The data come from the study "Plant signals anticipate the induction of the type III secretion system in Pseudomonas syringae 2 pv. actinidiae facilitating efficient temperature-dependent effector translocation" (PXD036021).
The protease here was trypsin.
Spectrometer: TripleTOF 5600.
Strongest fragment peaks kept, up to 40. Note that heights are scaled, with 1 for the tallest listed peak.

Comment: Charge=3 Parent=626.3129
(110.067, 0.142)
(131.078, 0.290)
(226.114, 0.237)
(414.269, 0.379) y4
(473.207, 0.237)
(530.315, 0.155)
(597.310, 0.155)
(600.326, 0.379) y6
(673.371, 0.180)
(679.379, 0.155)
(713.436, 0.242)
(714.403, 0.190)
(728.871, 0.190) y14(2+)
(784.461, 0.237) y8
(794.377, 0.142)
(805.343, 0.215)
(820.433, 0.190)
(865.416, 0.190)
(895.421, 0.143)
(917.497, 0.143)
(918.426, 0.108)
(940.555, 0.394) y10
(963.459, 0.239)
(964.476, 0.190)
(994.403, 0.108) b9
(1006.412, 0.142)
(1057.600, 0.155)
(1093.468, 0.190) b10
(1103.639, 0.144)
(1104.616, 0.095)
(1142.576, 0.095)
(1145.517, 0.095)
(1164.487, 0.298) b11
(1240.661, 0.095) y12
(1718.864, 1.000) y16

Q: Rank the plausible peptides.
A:
1. SADFSEHYGVAIADGPLK (90%)

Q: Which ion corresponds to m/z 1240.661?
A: The peak at m/z 1240.661 belongs to y12, i.e. the last 12 residues (HYGVAIADGPLK), charge 1+.

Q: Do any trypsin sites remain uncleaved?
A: Missed cleavages: none.

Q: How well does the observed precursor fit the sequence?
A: The mass error is +8.8 ppm, as the calculated m/z is 626.3074.

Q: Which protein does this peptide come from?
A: Thiol peroxidase (tpx, A0AAW4E1U3), residues 110 to 127.